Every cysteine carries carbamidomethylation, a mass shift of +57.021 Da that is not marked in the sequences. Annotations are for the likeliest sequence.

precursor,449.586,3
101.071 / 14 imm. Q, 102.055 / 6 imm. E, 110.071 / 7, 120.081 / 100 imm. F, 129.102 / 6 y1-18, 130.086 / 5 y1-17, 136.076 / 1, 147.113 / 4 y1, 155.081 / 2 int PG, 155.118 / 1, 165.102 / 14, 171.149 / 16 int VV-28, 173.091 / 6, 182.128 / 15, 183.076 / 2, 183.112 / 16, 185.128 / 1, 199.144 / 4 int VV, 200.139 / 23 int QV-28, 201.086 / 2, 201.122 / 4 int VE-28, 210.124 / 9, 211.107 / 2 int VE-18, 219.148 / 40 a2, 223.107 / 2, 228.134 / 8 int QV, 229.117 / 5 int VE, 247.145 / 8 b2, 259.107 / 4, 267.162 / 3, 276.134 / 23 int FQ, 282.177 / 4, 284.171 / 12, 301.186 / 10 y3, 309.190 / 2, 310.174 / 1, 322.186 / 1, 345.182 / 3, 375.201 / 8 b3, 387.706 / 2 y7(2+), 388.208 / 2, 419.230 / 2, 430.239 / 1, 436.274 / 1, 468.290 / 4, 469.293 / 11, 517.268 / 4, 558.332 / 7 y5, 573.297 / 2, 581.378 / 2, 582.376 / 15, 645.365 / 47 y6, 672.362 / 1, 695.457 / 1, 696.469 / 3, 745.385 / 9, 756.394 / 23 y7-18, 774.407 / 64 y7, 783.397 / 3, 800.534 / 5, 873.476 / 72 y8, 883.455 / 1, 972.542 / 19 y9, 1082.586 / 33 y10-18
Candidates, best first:
* VFQVVESTRPGK [high, 99%]
Elemental formula: C60H99N17O18 | Calculated mass: 1345.7354 Da | Share of listed intensity explained: 76% | Bonds covered: 8 of 11 | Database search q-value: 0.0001 | Protein: Heparanase (HPSE, Q9Y251) | Position in protein: 326-337 | Organism: Homo sapiens | Measured neutral mass: 1345.736 Da

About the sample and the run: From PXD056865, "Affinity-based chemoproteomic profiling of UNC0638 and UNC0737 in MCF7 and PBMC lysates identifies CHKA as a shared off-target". The biological material was derived from Homo sapiens. Conditions of this sample: strain: peripheral blood mononuclear cells; material: whole cell lysate; extract: affinity pull-down on immobilised UNC0965 (biotinylated UNC0638). Proteolysis was carried out with trypsin. Measurements were performed with Q Exactive as the instrument. The software merged each recognised isotope cluster into one peak at charge 1.